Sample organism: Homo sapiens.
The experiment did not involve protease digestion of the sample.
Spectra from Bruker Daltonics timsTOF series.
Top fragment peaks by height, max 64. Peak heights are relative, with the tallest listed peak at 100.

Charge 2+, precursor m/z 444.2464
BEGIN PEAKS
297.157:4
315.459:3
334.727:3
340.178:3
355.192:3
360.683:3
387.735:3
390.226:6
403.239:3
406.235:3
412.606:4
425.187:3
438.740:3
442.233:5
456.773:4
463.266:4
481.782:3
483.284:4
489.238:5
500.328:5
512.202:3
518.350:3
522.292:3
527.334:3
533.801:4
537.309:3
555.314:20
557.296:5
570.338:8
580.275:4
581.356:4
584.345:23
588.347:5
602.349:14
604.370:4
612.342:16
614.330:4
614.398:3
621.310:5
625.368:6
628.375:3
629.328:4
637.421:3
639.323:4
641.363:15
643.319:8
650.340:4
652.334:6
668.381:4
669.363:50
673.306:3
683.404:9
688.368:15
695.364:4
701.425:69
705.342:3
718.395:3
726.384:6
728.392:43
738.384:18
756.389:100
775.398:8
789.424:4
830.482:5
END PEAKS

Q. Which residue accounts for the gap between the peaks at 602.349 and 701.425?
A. Measured gap 99.076 versus residue mass 99.068: a match to valine (V).

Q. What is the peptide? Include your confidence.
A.
1) GEVRLGGSL: very high, 99%

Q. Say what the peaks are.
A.
b8 756.389
y7 701.425
b7 669.363
a8 728.392
y6-H2O 584.345
b5 555.314
b8-H2O 738.384
b6 612.342
a7 641.363
y6 602.349
y7-H2O 683.404
b7-NH3 652.334
b4 442.233
y8 830.482
b5-H2O 537.309

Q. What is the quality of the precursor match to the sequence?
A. theoretical_mz=444.2509; error=-10.1 ppm.

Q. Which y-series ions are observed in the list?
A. y6, y7 and y8.